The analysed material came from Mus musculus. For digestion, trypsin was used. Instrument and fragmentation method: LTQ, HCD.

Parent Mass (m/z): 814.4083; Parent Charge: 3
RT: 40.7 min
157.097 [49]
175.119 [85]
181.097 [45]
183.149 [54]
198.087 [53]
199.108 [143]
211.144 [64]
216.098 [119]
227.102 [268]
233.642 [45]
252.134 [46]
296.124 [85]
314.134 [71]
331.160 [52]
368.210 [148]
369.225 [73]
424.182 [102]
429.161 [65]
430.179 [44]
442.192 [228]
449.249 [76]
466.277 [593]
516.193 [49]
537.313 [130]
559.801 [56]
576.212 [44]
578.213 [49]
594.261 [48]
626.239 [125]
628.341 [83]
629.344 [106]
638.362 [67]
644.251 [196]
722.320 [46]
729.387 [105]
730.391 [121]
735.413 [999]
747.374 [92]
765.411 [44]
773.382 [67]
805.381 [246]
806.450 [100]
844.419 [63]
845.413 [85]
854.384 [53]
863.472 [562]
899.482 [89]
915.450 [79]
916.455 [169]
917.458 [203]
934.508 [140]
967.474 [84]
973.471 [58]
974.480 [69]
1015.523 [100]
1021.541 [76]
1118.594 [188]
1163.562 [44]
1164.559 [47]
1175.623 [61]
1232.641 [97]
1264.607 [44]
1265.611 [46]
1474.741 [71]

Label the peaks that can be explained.
y1 175.12
internal PT-18 181.10
internal PL-28 183.15
internal PT 199.11
internal PL 211.14
internal PE 227.10
y4^2 233.64
internal PES-18 296.12
internal PES 314.13
y7^2 368.21
y3 369.23
b4 429.16
internal PESQ 442.19
y4-17 449.25
y4 466.28
b5 516.19
y5 537.31
y12^2 559.80
b6-18 626.24
y6 638.36
b6 644.25
y7 735.41
y8 806.45
b8 854.38
y9 863.47
y21^2 899.48
y10 934.51
b9 967.47
y11 1021.54
y12 1118.59
y13 1175.62
y14 1232.64
y18 1474.74

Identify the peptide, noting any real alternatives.
SDPESQPLLGGGAGGPSAGAPTAPPPR, confident, 99%
Probable second peptide in the scan: QSFTM[+15.9949]VADTPENLR [z=2] - b2 216.10, y5 628.34, y6 729.39, y7 844.42, y8 915.45